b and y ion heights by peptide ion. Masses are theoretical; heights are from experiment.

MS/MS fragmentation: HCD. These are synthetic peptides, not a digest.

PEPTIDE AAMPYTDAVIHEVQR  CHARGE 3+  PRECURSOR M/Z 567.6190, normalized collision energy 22
143.081 : 0.03 [b2]
274.122 : 0.05 [b3]
584.309 : 0.04 [y10²⁺]
665.841 : 0.05 [y11²⁺]
668.347 : 0.02 [y5]
714.367 : 1.00 [y12²⁺]
779.888 : 0.11 [y13²⁺]
781.432 : 0.02 [y6]

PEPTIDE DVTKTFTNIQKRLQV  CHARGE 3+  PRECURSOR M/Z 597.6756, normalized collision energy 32
118.086 : 0.04 [y1]
215.103 : 0.41 [b2]
246.145 : 0.03 [y2]
316.150 : 0.09 [b3]
322.216 : 0.03 [y5²⁺]
386.245 : 0.03 [y6²⁺]
442.787 : 0.08 [y7²⁺]
444.245 : 0.03 [b4]
499.809 : 0.05 [y8²⁺]
510.772 : 0.01 [b9²⁺]
515.330 : 0.18 [y4]
545.293 : 0.05 [b5]
550.333 : 0.14 [y9²⁺]
623.867 : 0.24 [y10²⁺]
643.425 : 0.39 [y5]
674.391 : 1.00 [y11²⁺]
692.361 : 0.03 [b6]
716.899 : 0.04 [b12²⁺]
738.438 : 0.49 [y12²⁺]
771.484 : 0.51 [y6]
773.441 : 0.04 [b13²⁺]
788.962 : 0.92 [y13²⁺]
793.409 : 0.05 [b7]
837.470 : 0.03 [b14²⁺]
884.568 : 0.12 [y7]
907.452 : 0.11 [b8]
998.611 : 0.07 [y8]
1020.536 : 0.01 [b9]
1099.658 : 0.05 [y9]
1246.727 : 0.04 [y10]
1347.774 : 0.04 [y11]

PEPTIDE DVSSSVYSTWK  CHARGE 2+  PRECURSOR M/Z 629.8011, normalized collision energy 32
147.113 : 0.09 [y1]
215.103 : 0.82 [b2]
302.135 : 0.17 [b3]
333.192 : 0.29 [y2]
389.167 : 0.02 [b4]
434.240 : 0.22 [y3]
476.199 : 0.02 [b5]
521.272 : 0.38 [y4]
684.335 : 0.57 [y5]
783.404 : 0.22 [y6]
870.436 : 0.36 [y7]
957.468 : 0.30 [y8]
1044.500 : 1.00 [y9]

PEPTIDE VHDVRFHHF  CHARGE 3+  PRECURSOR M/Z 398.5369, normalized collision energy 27
166.086 : 0.28 [y1]
237.135 : 0.33 [b2]
303.145 : 0.39 [y2]
352.162 : 0.33 [b3]
421.725 : 0.61 [y6²⁺]
440.204 : 0.02 [y3]
446.233 : 0.18 [b7²⁺]
451.230 : 0.31 [b4]
479.238 : 0.53 [y7²⁺]
514.762 : 0.07 [b8²⁺]
547.768 : 1.00 [y8²⁺]
587.273 : 0.02 [y4]
743.374 : 0.02 [y5]
754.399 : 0.03 [b6]
842.442 : 0.08 [y6]
891.458 : 0.23 [b7]
957.469 : 0.07 [y7]

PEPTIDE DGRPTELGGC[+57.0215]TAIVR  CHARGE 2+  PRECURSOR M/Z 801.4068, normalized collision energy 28
175.119 : 0.11 [y1]
274.187 : 0.01 [y2]
329.157 : 0.15 [b3]
608.275 : 0.01 [b12²⁺]
637.332 : 0.06 [y12²⁺]
656.300 : 0.04 [b6]
743.893 : 1.00 [y14²⁺]
769.384 : 0.03 [b7]
776.408 : 0.02 [y7]
833.430 : 0.07 [y8]
946.514 : 0.07 [y9]
1075.556 : 0.03 [y10]
1215.542 : 0.06 [b12]
1273.657 : 0.20 [y12]
1328.626 : 0.03 [b13]
1427.695 : 0.06 [b14]

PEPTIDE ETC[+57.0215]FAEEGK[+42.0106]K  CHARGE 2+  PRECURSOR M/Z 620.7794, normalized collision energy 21
147.113 : 0.23 [y1]
231.098 : 0.09 [b2]
317.218 : 0.07 [y2]
374.240 : 0.37 [y3]
391.128 : 0.11 [b3]
425.719 : 0.03 [y7²⁺]
503.282 : 0.49 [y4]
505.734 : 0.71 [y8²⁺]
538.197 : 0.03 [b4]
556.258 : 0.13 [y9²⁺]
609.234 : 0.08 [b5]
632.325 : 0.71 [y5]
703.362 : 1.00 [y6]
738.276 : 0.03 [b6]
850.430 : 0.59 [y7]
867.319 : 0.03 [b7]
1010.461 : 0.33 [y8]
1094.446 : 0.04 [b9]

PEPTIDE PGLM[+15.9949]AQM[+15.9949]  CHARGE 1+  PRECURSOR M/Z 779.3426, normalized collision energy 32
155.081 : 0.22 [b2]
166.053 : 0.22 [y1]
268.166 : 0.47 [b3]
294.112 : 0.27 [y2]
365.149 : 0.23 [y3]
415.201 : 1.00 [b4]
486.238 : 0.58 [b5]
614.297 : 0.54 [b6]

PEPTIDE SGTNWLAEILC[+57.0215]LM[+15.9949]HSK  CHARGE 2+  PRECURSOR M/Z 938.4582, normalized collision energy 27
234.145 : 0.09 [y2]
246.108 : 0.03 [b3]
360.151 : 0.12 [b4]
371.204 : 0.16 [y3]
518.239 : 0.32 [y4]
546.231 : 0.36 [b5]
631.323 : 0.21 [y5]
659.315 : 0.23 [b6]
665.846 : 0.03 [y11²⁺]
730.352 : 0.13 [b7]
758.886 : 0.15 [y12²⁺]
791.354 : 0.43 [y6]
815.908 : 0.12 [y13²⁺]
859.394 : 0.15 [b8]
865.405 : 0.02 [b15²⁺]
866.431 : 0.09 [y14²⁺]
894.942 : 0.02 [y15²⁺]
904.438 : 0.54 [y7]
972.479 : 0.15 [b9]
1017.522 : 0.34 [y8]
1085.563 : 0.09 [b10]
1146.565 : 0.53 [y9]
1217.602 : 1.00 [y10]
1245.593 : 0.02 [b11]
1330.686 : 0.54 [y11]
1358.677 : 0.03 [b12]
1516.765 : 0.11 [y12]
1642.772 : 0.03 [b14]

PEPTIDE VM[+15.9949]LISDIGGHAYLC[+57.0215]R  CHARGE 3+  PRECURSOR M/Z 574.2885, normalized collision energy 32
175.119 : 0.26 [y1]
247.111 : 0.56 [b2]
335.150 : 0.04 [y2]
360.195 : 0.26 [b3]
410.200 : 0.16 [y6²⁺]
438.711 : 0.11 [y7²⁺]
448.234 : 0.12 [y3]
467.222 : 0.28 [y8²⁺]
520.266 : 0.11 [b10²⁺]
523.764 : 0.58 [y9²⁺]
581.277 : 0.20 [y10²⁺]
611.297 : 0.34 [y4]
624.793 : 1.00 [y11²⁺]
681.335 : 0.63 [y12²⁺]
682.334 : 0.55 [y5]
737.877 : 0.51 [y13²⁺]
819.393 : 0.10 [y6]
876.414 : 0.17 [y7]
933.436 : 0.71 [y8]
1046.520 : 0.14 [y9]
1161.547 : 0.05 [y10]
1248.579 : 0.30 [y11]

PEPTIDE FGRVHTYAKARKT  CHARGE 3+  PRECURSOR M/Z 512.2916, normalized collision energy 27
349.690 : 1.00 [b6²⁺]
419.251 : 0.33 [y7²⁺]
431.222 : 0.67 [b7²⁺]
466.741 : 0.67 [b8²⁺]
469.775 : 0.67 [y8²⁺]
475.299 : 0.67 [y4]
597.326 : 0.67 [b5]
603.394 : 0.67 [y5]
674.431 : 1.00 [y6]
837.494 : 0.33 [y7]

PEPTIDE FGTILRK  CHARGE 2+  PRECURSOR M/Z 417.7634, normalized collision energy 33
147.113 : 0.10 [y1]
205.097 : 0.24 [b2]
265.195 : 0.05 [y4²⁺]
303.214 : 0.07 [y2]
306.145 : 0.08 [b3]
315.719 : 0.10 [y5²⁺]
344.229 : 0.14 [y6²⁺]
416.298 : 0.44 [y3]
529.382 : 0.37 [y4]
630.430 : 0.46 [y5]
687.451 : 1.00 [y6]